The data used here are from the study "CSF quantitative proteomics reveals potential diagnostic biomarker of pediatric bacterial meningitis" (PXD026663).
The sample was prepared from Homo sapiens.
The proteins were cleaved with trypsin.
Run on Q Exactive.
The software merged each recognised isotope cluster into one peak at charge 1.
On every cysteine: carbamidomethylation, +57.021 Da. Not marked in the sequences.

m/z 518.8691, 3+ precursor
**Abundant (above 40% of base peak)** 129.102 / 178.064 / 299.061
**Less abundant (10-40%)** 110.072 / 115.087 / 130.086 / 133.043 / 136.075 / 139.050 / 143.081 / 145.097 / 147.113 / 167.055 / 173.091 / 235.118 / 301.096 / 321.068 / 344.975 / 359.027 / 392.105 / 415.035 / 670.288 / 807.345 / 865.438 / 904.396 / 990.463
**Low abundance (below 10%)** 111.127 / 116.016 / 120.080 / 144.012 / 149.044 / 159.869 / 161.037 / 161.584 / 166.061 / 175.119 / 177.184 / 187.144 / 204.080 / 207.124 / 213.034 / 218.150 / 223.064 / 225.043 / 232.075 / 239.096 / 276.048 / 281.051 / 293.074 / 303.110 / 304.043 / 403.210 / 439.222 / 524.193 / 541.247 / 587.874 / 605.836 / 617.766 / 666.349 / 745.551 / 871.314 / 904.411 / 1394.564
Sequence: CCEDGMRENPMR - 0.90
Modified residues: only the fixed ones
Formula: C57H95N21O22S4
Matched intensity: 13%
Backbone bonds with an ion: 5 of 11
Source protein: Complement C3 (C3, P01024)
Location: 693-704
Protein's organism: Homo sapiens
Annotation: a1 (133.043) | b2 (321.068) | y8 (990.463) | y10^2+ (617.766) | y1 (175.119) | y11 (1394.564) | a2 (293.074) | y3 (403.210)